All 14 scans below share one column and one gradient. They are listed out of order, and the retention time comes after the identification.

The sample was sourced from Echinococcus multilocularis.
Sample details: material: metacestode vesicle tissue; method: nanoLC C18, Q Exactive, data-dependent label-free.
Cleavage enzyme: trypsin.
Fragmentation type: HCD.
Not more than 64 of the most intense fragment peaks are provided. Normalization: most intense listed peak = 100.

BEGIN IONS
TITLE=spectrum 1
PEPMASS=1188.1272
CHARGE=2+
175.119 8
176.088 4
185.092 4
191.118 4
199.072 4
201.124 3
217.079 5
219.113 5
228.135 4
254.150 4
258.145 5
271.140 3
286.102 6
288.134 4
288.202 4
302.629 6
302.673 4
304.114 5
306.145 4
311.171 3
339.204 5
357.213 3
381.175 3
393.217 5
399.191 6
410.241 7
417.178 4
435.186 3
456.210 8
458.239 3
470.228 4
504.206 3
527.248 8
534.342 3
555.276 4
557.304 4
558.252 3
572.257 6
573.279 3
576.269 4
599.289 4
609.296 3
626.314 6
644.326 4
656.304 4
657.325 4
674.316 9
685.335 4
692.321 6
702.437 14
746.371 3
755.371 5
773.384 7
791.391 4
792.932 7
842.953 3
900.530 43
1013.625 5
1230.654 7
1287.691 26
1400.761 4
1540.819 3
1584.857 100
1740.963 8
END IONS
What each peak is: y1 at 175.119, y2 at 288.202, y4 at 534.342, y6 at 702.437, y8 at 900.530, y9 at 1013.625, y11 at 1230.654, y12 at 1287.691, y13 at 1400.761, y15 at 1584.857, y15^2 at 792.932, y17 at 1740.963, b2 at 219.113, b3 at 306.145, b4 at 435.186, b7 at 692.321, b8 at 791.391, b3-H2O at 288.134, b4-H2O at 417.178, b5-H2O at 504.206, b7-H2O at 674.316, b8-H2O at 773.384, a2 at 191.118, int PS at 185.092, int SL at 201.124, int IGG at 228.135, int GVP at 254.150, int SLG at 258.145, int SES-H2O at 286.102, int SES at 304.114, int SLGV at 357.213
Putative IDs:
* AFSESLGVPSIGGC(+57.02)IPTPAFVIR | 99%
Retention time: 46.6 min

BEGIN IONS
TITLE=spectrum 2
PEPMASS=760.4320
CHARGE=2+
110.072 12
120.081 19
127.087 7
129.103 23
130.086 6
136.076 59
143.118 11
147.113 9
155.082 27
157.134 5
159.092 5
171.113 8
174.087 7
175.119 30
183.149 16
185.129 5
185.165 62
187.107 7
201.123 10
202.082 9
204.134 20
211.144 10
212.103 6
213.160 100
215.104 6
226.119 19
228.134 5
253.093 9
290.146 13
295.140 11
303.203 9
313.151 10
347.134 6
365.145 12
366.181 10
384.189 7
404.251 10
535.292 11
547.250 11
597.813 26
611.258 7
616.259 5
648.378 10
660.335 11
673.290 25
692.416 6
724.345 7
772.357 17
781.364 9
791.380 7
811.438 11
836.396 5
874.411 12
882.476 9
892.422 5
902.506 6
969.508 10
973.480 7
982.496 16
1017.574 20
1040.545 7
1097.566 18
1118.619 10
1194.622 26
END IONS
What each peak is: y1 at 147.113, y2 at 204.134, y3 at 303.203, y4 at 404.251, y5 at 535.292, y6 at 648.378, y7 at 811.438, y8 at 882.476, y9 at 969.508, y10 at 1040.545, y11 at 1097.566, y12 at 1194.622, y12^2 at 597.813, b2 at 213.160, y1-H2O at 129.103, y1-NH3 at 130.086, y2-NH3 at 187.107, a2 at 185.165, int PG-CO at 127.087, int PG at 155.082, int IP-CO at 183.149, int TV at 201.123, int IP at 211.144, int PGA at 226.119, int PGAS at 313.151, int PGASA at 384.189, int PGASAY at 547.250, imm Y at 136.076
Putative IDs:
* VLIPGASAYLMTVGK | 99%
Retention time: 40.3 min

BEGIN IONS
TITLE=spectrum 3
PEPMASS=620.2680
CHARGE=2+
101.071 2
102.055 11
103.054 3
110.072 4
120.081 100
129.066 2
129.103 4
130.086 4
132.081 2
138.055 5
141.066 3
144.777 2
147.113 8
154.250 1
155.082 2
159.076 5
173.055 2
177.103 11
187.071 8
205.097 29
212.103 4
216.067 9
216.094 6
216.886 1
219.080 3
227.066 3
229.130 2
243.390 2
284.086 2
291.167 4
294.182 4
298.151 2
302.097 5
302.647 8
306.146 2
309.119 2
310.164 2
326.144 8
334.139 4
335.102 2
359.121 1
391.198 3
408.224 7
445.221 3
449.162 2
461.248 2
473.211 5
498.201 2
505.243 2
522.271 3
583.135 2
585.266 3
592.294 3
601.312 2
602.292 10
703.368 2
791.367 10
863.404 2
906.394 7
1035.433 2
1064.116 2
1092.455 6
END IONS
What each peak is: y1 at 147.113, y2 at 294.182, y3 at 408.224, y4 at 522.271, y5^2 at 310.164, y7 at 791.367, y8 at 906.394, y9 at 1035.433, y10 at 1092.455, b2 at 205.097, b3 at 334.139, b4 at 449.162, y1-H2O at 129.103, y1-NH3 at 130.086, y3-NH3 at 391.198, y4-NH3 at 505.243, y5-NH3 at 602.292, a2 at 177.103, a3 at 306.146, int GE-CO at 159.076, int DG at 173.055, int GE at 187.071, int PN at 212.103, int GED-H2O at 284.086, int GED at 302.097, int PNN at 326.144, int GEDG at 359.121, int PNNF at 473.211, imm E at 102.055, imm F at 120.081
Putative IDs:
* FGEDGDPNNFK | 99%
Retention time: 21.1 min

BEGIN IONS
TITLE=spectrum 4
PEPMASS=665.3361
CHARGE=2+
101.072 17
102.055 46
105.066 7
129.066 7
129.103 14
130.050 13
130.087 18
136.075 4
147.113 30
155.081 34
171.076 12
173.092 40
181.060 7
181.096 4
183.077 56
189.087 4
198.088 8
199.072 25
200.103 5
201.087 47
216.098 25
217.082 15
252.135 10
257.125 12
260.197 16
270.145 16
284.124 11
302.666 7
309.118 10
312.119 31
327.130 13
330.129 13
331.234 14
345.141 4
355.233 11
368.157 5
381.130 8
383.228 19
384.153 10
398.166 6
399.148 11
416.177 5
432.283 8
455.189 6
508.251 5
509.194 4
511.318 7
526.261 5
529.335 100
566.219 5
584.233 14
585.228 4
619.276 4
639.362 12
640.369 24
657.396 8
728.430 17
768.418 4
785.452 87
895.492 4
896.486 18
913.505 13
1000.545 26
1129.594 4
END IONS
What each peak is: y1 at 147.113, y2 at 260.197, y3 at 331.234, y4 at 432.283, y5 at 529.335, y6 at 657.396, y7 at 728.430, y8 at 785.452, y9 at 913.505, y10 at 1000.545, y11 at 1129.594, b2 at 201.087, b3 at 330.129, y1-H2O at 129.103, y1-NH3 at 130.087, y5-H2O at 511.318, y6-NH3 at 640.369, y8-NH3 at 768.418, y9-H2O at 895.492, y9-NH3 at 896.486, b2-H2O at 183.077, b3-H2O at 312.119, b4-H2O at 399.148, b6-H2O at 584.233, a1 at 102.055, a2 at 173.092, int GA at 129.066, int ES-CO at 189.087, int SQ-H2O at 198.088, int ES-H2O at 199.072, int AQ at 200.103, int SQ at 216.098, int ES at 217.082, int PTA-H2O at 252.135, int QGA at 257.125, int PTA at 270.145, int ESQ-H2O at 327.130, int ESQ at 345.141, int PTAI at 383.228, int AESQ at 416.177, imm Q at 101.072
Putative IDs:
* EAESQGAQPTAIK | 99%
Retention time: 16.0 min

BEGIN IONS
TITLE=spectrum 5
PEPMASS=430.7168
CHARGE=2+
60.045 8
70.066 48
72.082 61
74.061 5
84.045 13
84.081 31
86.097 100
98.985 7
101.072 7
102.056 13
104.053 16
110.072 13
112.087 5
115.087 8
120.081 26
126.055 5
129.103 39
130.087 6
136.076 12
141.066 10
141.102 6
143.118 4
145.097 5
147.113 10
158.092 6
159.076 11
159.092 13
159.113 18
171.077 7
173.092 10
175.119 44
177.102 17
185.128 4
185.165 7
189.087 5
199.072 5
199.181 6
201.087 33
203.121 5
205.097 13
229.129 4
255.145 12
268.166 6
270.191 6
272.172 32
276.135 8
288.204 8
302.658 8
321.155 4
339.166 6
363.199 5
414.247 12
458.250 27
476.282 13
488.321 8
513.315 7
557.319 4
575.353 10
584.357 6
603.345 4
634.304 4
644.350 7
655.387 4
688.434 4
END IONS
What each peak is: y1 at 175.119, y2 at 272.172, y3 at 458.250, y4 at 557.319, y5 at 644.350, y1-NH3 at 158.092, y2-NH3 at 255.145, b2-H2O at 199.072, a1 at 102.056, a2 at 189.087, imm S at 60.045, imm P at 70.066, imm V at 72.082, imm E-H2O at 84.045, imm R-NH3 at 112.087, imm W at 159.092
Putative IDs:
* ESSVWPR | 99%
Apparently also in the isolation window: GFAAVAAPR, charge 2, m/z 430.25; its peaks: b2 at 205.097, b3 at 276.135, y4 at 414.247, y5 at 513.315, y7 at 655.387
Retention time: 21.3 min

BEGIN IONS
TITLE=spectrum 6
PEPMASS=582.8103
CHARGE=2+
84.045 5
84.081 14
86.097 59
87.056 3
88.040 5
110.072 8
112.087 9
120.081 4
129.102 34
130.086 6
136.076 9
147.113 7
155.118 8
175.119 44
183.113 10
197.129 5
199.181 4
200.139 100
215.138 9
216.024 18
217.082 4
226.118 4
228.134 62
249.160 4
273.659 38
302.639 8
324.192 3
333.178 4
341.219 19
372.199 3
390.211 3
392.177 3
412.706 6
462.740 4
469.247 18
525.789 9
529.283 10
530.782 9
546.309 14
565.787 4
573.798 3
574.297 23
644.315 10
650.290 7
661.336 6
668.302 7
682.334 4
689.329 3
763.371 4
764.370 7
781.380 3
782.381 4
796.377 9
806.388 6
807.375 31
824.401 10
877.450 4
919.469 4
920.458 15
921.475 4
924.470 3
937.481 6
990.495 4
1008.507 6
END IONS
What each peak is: y1 at 175.119, y4 at 546.309, y4^2 at 273.659, y5 at 661.336, y6 at 824.401, y6^2 at 412.706, y7 at 937.481, y7^2 at 469.247, y8^2 at 525.789, b2 at 228.134, b3 at 341.219, b8 at 990.495, y4-NH3 at 529.283, y5-NH3 at 644.315, y6-H2O at 806.388, y6-NH3 at 807.375, y7-H2O at 919.469, y7-NH3 at 920.458, b3-NH3 at 324.192, a1 at 87.056, a2 at 200.139, p-H2O^2 at 573.798, p-NH3^2 at 574.297, int NTR at 372.199, imm L/I at 86.097, imm D at 88.040, imm R-NH3 at 112.087, imm Y at 136.076
Putative IDs:
* NLIYDNTRR | 99%
Retention time: 18.2 min

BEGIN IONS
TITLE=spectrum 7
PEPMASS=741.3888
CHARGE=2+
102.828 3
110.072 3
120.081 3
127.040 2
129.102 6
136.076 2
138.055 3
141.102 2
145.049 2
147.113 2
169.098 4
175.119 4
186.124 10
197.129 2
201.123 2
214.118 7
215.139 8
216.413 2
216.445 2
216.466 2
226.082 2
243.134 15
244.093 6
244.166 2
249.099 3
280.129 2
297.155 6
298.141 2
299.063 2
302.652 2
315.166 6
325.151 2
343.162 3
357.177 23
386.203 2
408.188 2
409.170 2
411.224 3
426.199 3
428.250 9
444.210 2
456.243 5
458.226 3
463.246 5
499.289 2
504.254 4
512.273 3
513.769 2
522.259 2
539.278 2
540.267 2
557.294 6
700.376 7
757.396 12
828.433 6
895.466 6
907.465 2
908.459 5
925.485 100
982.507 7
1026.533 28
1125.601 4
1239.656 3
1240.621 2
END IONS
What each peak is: y1 at 175.119, y4 at 504.254, y6 at 700.376, y7 at 757.396, y8 at 828.433, y9 at 925.485, y9^2 at 463.246, y10 at 1026.533, y10^2 at 513.769, y11 at 1125.601, b2 at 243.134, b3 at 357.177, b4 at 456.243, b5 at 557.294, y9-NH3 at 908.459, b5-H2O at 539.278, b5-NH3 at 540.267, a2 at 215.139, a4 at 428.250, int PA-CO at 141.102, int PA at 169.098, int NV-CO at 186.124, int PV at 197.129, int VT at 201.123, int NV at 214.118, int EN-H2O at 226.082, int EN at 244.093, int NVT-H2O at 297.155, int NVT at 315.166, int ENV-H2O at 325.151, int ENV at 343.162, int ENVT at 444.210
Putative IDs:
* LENVTPAGPVSQNR | 99%
Retention time: 21.1 min

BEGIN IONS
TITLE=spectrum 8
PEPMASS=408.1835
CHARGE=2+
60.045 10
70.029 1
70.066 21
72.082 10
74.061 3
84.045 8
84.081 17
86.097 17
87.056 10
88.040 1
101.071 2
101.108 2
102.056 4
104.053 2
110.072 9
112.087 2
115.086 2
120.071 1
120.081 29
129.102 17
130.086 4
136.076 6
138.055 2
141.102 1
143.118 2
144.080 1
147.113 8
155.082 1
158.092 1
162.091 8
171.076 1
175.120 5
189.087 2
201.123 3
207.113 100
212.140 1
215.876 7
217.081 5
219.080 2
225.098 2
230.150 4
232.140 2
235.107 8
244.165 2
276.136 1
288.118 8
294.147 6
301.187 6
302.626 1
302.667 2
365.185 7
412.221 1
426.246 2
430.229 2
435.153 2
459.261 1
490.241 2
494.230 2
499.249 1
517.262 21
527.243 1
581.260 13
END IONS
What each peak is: y1 at 147.113, y2 at 294.147, y3 at 365.185, y4 at 494.230, y5 at 581.260, b2 at 235.107, y1-H2O at 129.102, y1-NH3 at 130.086, y2-CH4SO at 230.150, y2-H2O at 276.136, y3-CH4SO at 301.187, y4-CH4SO at 430.229, y5-CH4SO at 517.262, a1 at 60.045, a2 at 207.113, int SE-CO at 189.087, int SE at 217.081, int AM(+15.99) at 219.080, int SEA at 288.118, int SEAM(+15.99) at 435.153, imm E-H2O at 84.045, imm K-NH3 at 84.081, imm K at 101.108, imm E at 102.056, imm M at 104.053, imm F at 120.081
Putative IDs:
* SFSEAM(+15.99)K | 99%
Retention time: 14.2 min

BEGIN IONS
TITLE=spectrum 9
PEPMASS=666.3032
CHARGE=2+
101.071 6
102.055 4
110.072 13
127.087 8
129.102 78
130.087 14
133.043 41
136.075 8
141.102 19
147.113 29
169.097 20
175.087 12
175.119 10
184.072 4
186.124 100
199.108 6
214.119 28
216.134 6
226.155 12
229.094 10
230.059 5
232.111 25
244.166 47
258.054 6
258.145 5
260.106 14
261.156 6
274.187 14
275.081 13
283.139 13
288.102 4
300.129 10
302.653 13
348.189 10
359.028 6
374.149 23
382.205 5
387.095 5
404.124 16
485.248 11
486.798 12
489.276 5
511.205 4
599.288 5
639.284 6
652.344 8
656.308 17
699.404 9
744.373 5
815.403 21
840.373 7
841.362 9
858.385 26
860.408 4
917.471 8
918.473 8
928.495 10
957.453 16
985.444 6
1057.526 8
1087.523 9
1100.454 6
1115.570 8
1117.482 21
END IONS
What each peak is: y1 at 175.119, y4 at 489.276, y5 at 652.344, y6 at 815.403, y7 at 928.495, y8 at 1057.526, b2 at 275.081, b3 at 404.124, b2-NH3 at 258.054, b3-NH3 at 387.095, a1 at 133.043, imm E at 102.055, imm Y at 136.075
Putative IDs:
* C(+57.02)NEIYYGKER | 90%
Retention time: 16.9 min

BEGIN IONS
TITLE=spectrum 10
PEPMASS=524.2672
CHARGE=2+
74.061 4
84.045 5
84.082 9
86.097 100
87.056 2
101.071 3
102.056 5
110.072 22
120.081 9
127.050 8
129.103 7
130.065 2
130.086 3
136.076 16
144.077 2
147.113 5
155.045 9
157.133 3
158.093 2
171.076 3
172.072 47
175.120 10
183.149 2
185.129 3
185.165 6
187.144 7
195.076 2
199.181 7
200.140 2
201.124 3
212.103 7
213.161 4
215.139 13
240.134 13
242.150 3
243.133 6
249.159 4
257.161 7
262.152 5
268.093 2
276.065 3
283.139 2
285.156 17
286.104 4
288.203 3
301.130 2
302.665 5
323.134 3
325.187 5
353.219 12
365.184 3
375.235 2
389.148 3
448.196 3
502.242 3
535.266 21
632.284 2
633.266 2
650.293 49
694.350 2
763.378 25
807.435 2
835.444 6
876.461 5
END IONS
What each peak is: y1 at 175.120, y2 at 262.152, y3 at 375.235, y4 at 535.266, y5 at 650.293, y6 at 763.378, y7 at 876.461, b2 at 172.072, b3 at 285.156, y1-NH3 at 158.093, y5-H2O at 632.284, y5-NH3 at 633.266, b2-NH3 at 155.045, a2 at 144.077, a3 at 257.161, int LS at 201.124, int DC(+57.02) at 276.065, int IDC(+57.02) at 389.148, imm L/I at 86.097, imm N at 87.056
Putative IDs:
* GNLIDC(+57.02)LSR | 99%
Retention time: 28.9 min

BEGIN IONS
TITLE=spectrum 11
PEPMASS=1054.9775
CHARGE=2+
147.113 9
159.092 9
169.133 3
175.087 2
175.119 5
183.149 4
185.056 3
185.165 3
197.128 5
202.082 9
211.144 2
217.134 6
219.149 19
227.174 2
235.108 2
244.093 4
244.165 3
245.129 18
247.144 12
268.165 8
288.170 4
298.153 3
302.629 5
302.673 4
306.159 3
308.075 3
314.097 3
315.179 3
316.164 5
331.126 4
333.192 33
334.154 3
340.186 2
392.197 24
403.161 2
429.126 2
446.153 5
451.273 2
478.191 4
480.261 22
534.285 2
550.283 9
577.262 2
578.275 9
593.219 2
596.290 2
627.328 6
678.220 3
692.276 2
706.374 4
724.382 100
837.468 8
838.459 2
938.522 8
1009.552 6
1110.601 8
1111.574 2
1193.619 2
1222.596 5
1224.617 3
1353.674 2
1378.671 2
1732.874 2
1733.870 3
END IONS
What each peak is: y1 at 147.113, y2 at 333.192, y3 at 480.261, y4 at 627.328, y5 at 724.382, y6 at 837.468, y7 at 938.522, y8 at 1009.552, y9 at 1110.601, b2 at 247.144, b5 at 577.262, y11-CH4SO at 1353.674, b3-H2O at 316.164, a2 at 219.149, int IP-CO at 183.149, int SN at 202.082, int IP at 211.144, int PF-CO at 217.134, int FS at 235.108, int NE at 244.093, int PF at 245.129, int FW-CO at 306.159, int C(+57.02)M(+15.99) at 308.075, int SNE at 331.126, int FW at 334.154, int PFF at 392.197, int SNED at 446.153, int FSNE at 478.191, int PFFW at 578.275, imm W at 159.092
Putative IDs:
* VFSNEDC(+57.02)M(+15.99)TATIPFFWK | 99%
Retention time: 43.7 min

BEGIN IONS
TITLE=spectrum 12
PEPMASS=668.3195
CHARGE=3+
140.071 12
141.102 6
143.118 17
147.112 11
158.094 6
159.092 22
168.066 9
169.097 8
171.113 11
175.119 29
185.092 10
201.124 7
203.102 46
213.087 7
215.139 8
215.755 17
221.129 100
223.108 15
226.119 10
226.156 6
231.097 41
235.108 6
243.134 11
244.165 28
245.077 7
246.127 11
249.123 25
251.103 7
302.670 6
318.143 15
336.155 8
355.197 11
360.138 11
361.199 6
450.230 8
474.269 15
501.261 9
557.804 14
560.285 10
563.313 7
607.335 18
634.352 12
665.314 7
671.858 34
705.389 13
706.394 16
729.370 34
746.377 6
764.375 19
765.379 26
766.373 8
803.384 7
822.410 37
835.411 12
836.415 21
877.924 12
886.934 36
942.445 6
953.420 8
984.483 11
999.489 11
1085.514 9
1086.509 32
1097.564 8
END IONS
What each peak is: y1 at 175.119, y4 at 474.269, y9^2 at 501.261, y10^2 at 557.804, y11^2 at 607.335, y12^2 at 671.858, y13^2 at 729.370, y14^2 at 822.410, y15^2 at 886.934, b2 at 231.097, b3 at 360.138, y1-NH3 at 158.094, y9-NH3 at 984.483, y10-NH3 at 1097.564, y15-H2O^2 at 877.924, y16-H2O^2 at 942.445, b2-H2O at 213.087, a2 at 203.102, imm W at 159.092
Putative IDs:
* TEEWDEVIAANRDVAER | 99%
Retention time: 32.1 min

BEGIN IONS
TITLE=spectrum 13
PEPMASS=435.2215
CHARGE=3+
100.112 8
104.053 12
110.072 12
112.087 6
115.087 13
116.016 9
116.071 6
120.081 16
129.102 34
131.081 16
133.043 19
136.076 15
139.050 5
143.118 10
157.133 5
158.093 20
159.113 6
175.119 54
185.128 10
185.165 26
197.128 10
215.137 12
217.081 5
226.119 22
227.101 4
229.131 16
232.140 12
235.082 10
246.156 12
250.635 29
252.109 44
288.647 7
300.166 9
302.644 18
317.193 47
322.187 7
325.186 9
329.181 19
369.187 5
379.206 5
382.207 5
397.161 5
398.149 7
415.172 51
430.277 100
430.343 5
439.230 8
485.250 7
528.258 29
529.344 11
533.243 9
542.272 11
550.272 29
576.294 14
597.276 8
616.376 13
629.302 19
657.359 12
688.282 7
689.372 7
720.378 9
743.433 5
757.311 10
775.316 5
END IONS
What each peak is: y1 at 175.119, y2 at 246.156, y3 at 317.193, y4 at 430.277, y5 at 529.344, y6 at 616.376, b2 at 252.109, b3 at 415.172, b4 at 528.258, b5 at 688.282, b6 at 775.316, y1-NH3 at 158.093, y2-NH3 at 229.131, y3-NH3 at 300.166, b2-NH3 at 235.082, b3-H2O at 397.161, b3-NH3 at 398.149, b6-H2O at 757.311, int LA-CO at 157.133, int LA at 185.128, imm H at 110.072, imm R-NH3 at 112.087, imm C(cam) at 133.043, imm Y at 136.076
Putative IDs:
* NHYIC(+57.02)SVLAAR | 90%
Apparently also in the isolation window: MKPQVGINGFGR, charge 3, m/z 435.24; its peaks: y2 at 232.140, y3 at 379.206, b4 at 485.250, y5 at 550.272, y7 at 720.378
Retention time: 25.1 min

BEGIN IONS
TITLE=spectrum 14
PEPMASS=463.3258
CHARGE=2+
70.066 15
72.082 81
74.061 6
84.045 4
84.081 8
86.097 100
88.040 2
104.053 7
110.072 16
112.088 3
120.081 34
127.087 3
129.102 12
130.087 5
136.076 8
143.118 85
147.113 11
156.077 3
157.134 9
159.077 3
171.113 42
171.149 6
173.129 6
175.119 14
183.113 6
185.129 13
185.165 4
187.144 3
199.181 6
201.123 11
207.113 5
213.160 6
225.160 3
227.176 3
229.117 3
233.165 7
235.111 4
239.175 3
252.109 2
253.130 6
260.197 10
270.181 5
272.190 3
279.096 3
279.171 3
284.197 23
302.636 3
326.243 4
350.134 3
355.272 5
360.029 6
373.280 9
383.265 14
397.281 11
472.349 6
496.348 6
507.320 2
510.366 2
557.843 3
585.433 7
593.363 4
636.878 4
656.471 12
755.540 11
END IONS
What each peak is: y1 at 147.113, y2 at 260.197, y3 at 373.280, y4 at 472.349, y5 at 585.433, y6 at 656.471, y7 at 755.540, b2 at 171.113, b3 at 270.181, y1-H2O at 129.102, y1-NH3 at 130.087, y3-H2O at 355.272, a2 at 143.118, int AL-CO at 157.134, int AL at 185.129, int LV-CO at 185.165, int IL-CO at 199.181, int LV at 213.160, int IL at 227.176, int VAL at 284.197, int LVI at 326.243, int VVAL at 383.265, int ALVI at 397.281, imm V at 72.082, imm K-NH3 at 84.081, imm L/I at 86.097
Putative IDs:
* AVVALVILK | 99%
Retention time: 36.1 min